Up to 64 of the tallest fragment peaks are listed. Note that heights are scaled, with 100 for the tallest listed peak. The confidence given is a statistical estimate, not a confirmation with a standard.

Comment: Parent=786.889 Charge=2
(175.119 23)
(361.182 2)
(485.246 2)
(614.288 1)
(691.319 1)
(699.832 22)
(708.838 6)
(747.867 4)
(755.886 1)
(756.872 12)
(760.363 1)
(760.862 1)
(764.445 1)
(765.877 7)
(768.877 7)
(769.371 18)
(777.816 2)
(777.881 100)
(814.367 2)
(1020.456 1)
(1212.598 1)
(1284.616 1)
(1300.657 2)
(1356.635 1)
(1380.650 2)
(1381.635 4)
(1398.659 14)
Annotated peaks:
| m/z | ion |
|---|---|
| 175.119 | y1 |
| 361.182 | y3 |
| 485.246 | b4 |
| 614.288 | b5 |
| 691.319 | b12-NH3^2+ |
| 699.832 | b12^2+ |
| 708.838 | y12^2+ |
| 777.881 | parent-H2O^2+ |
| 814.367 | b7 |
| 1212.598 | b10 |
| 1380.650 | b12-H2O |
| 1381.635 | b12-NH3 |
| 1398.659 | b12 |
Top hit: RAQEEAERLEADR (99%)
PTMs: none
Intensity explained: 75%
Backbone bonds with an ion: 6 of 12
Residues whose order the peaks leave open: A2-E4, A6-E7, R8-E10, A11-D12

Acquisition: Taxon: Homo sapiens. Experimental condition: material: right atrium biopsy; clinical group: mitral valve regurgitation; fraction: 4. Proteins were proteolysed with trypsin. The measurements used Q Exactive as the mass spectrometer and HCD for fragmentation.